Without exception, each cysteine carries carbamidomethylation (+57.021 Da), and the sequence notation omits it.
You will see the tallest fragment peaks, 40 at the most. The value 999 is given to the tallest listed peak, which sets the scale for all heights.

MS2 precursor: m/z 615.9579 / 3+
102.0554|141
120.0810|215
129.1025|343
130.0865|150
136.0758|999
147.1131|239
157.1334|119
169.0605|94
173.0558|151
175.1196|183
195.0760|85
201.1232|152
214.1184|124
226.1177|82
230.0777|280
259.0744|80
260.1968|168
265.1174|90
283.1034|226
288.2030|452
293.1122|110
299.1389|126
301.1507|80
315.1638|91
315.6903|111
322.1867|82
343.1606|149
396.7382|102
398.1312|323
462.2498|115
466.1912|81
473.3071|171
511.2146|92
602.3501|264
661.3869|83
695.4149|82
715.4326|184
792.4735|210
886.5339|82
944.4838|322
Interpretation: EGNDLYYEM(+15.99)IEGGVIK
Match confidence: 0.90
Also possible: none close
Modified residues: oxidation on M9
Molecular formula: C81H124N18O29S
Backbone bonds with an ion: 5 of 15
Source protein: ATP synthase subunit beta (atpB, B7FS46)
Protein positions: 213-228
Organism: Phaeodactylum tricornutum
Order not fixed by the main ion series: E1-M9, G12-V14
Peak assignments:
mz,ion
102.0554,a1
129.1025,y1-H2O
130.0865,y1-NH3
136.0758,immonium Y
147.1131,y1
169.0605,b2-H2O
214.1184,internal GGV
230.0777,internal ND
260.1968,y2
265.1174,internal YE-CO
283.1034,b3-H2O
293.1122,internal YE
343.1606,internal NDL
398.1312,b4-H2O
473.3071,y5
511.2146,b5-H2O
602.3501,y6
715.4326,y7

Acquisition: Sample organism: Phaeodactylum tricornutum. Sample conditions: strain: Pt1 CCMP2561; material: cells; time: 7 days. Proteins were subjected to digestion with trypsin. MS instrument: Q Exactive HF | fragmentation: HCD.